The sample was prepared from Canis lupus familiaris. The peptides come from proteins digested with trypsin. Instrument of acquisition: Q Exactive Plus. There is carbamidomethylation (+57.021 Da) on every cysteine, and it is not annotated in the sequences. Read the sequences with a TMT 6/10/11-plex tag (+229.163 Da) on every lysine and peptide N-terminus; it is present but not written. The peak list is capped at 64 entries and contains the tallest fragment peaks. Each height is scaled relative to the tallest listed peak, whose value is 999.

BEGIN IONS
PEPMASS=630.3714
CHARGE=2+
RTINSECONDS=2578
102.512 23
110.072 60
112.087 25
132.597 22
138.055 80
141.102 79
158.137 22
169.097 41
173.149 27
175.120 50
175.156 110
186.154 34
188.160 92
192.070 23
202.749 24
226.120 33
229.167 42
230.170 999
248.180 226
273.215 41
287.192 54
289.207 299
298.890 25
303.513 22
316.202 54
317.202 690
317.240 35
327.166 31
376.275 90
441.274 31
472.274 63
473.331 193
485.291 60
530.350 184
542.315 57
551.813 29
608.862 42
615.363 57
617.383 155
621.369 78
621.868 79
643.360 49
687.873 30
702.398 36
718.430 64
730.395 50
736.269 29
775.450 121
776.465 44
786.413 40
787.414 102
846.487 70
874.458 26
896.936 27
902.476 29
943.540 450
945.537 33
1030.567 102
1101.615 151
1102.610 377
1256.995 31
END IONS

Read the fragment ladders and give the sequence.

Since the precursor at m/z 630.3714 has charge 2+, its neutral mass is 1258.728 Da.

y series, read from the C-terminus, beginning at water plus a proton (19.018):
y1 376.275: +357.257 = K(+229.16)
y2 473.331: +97.056 = P
y3 530.350: +57.019 = G
y4 617.383: +87.033 = S
y5 718.430: +101.047 = T
y6 775.450: +57.020 = G
y7 846.487: +71.037 = A
y8 943.540: +97.053 = P
Remainder from the last y ion to MH+: 316.20 = S with the terminal +229.16

Reading the b ions from the N-terminus, with a proton (1.007) as the start:
b1 317.202: +316.195 = S with the terminal +229.16
b3 485.291: +168.089 = perhaps A + P (order unknown)
b4 542.315: +57.024 = G
b5 643.360: +101.045 = T
b6 730.395: +87.035 = S
b7 787.414: +57.019 = G
Delta mass, final b ion to full peptide (MH+ minus water): 454.31 = perhaps K(+229.16) + P (order unknown)

The peptide that matches is SPAGTSGPK, with a calculated mass of 1258.729 Da.

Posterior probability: 99%
Fragment ions: intact tag at 230.170; b(1) at 317.202; y(8) at 943.540; a(1) at 289.207; y(2) at 473.331; y(3) at 530.350; y(4) at 617.383; y(6) at 775.450; b(7) at 787.414; y(1) at 376.275; int. PA-CO at 141.102; prec-H2O²⁺ M+1 at 621.868; prec-H2O²⁺ at 621.369; y(7) at 846.487; y(5) at 718.430; y(8)²⁺ at 472.274; b(3) at 485.291; b(4) at 542.315; a(5) at 615.363; b(6) at 730.395; b(5) at 643.360; int. PA at 169.097; a(6) at 702.398; int. PAG at 226.120; int. PAGT at 327.166